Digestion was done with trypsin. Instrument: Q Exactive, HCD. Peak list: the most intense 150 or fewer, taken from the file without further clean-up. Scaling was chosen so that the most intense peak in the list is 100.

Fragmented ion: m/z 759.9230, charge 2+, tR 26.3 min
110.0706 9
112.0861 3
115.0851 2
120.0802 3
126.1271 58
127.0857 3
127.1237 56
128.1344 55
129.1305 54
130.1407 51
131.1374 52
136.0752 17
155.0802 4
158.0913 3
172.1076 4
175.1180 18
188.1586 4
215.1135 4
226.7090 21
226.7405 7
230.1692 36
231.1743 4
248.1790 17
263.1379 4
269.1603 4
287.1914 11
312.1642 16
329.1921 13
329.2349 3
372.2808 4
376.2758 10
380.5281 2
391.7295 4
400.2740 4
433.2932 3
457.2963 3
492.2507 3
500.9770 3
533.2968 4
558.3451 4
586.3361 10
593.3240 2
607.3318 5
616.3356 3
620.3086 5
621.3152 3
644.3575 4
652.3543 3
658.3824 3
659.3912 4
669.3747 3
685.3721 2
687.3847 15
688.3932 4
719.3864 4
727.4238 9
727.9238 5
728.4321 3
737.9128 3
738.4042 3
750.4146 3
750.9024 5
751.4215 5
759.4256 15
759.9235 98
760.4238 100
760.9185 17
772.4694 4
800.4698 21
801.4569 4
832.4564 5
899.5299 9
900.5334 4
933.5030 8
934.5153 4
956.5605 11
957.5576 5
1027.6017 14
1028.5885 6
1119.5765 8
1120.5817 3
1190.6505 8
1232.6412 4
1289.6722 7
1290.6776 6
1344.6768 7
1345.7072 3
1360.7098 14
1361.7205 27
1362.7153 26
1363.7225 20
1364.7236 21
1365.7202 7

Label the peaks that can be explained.
y_1 (175.1180), y_3 (329.1921), y_4 (492.2507), y_6 (620.3086), y_7 (719.3864), y_8 (832.4564), y_9 (933.5030), y_11 (1119.5765), y_12 (1232.6412), b_1 (287.1914), b_2 (400.2740), b_3 (457.2963), b_4 (586.3361), b_5 (687.3847), b_6 (800.4698), b_7 (899.5299), b_8 (956.5605), b_9 (1027.6017), b_10 (1190.6505), y_1-17 (158.0913), y_2-17 (215.1135), y_3-17 (312.1642), b_5-18 (669.3747), a_2 (372.2808), a_4 (558.3451), a_5 (659.3912), a_6 (772.4694), prec-18(2+) (750.9024), prec-17(2+) (751.4215), prec(2+) (759.9235), int(PG-28) (127.0857), int(PG) (155.0802), R-17 immonium (112.0861), Y immonium (136.0752), intact tag (230.1692), reporter ion (126.1271), reporter ion (127.1237), reporter ion (128.1344), reporter ion (129.1305), reporter ion (130.1407), reporter ion (131.1374), intact tag M+1 (231.1743), y_6 M+1 (621.3152), b_5 M+1 (688.3932), prec(2+) M+1 (760.4238), prec(2+) M+2 (760.9185), b_7 M+1 (900.5334), y_9 M+1 (934.5153), b_8 M+1 (957.5576), b_9 M+1 (1028.5885), y_11 M+1 (1120.5817)

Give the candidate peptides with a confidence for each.
* [TMT6plex]-GLGETLVGAYPGR, probability 0.99

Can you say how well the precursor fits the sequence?
The theoretical m/z is 759.9275, which gives an error of -5.9 ppm.

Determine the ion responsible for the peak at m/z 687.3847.
m/z: 687.3847 | Ion: b_5 | Description: the first 5 residues (GLGET), charge 1+